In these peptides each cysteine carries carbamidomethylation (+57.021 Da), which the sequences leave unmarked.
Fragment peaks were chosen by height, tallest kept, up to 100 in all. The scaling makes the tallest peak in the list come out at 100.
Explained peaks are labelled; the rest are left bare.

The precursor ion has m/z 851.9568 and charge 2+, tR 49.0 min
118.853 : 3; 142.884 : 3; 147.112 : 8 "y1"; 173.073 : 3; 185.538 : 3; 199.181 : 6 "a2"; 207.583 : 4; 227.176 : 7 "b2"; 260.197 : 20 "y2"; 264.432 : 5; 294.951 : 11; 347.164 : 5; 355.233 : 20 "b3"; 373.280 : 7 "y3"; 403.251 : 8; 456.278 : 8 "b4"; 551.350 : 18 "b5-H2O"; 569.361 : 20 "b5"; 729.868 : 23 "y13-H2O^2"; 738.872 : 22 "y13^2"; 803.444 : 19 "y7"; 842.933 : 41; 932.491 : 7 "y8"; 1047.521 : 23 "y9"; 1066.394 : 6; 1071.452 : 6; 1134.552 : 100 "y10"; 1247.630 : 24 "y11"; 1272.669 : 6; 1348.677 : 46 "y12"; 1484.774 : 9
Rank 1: LLQTLSDESDEVILK (confident, 99%)
Formula: C74H127N17O28
Monoisotopic mass: 1701.9036 Da
Precursor error: -2.7 ppm
From protein: Protein VAC14 homolog (VAC14, Q08AM6)
Protein's organism: Homo sapiens
Neutral mass: 1701.899 Da

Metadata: The sample was sourced from Homo sapiens. The fragments were produced by HCD.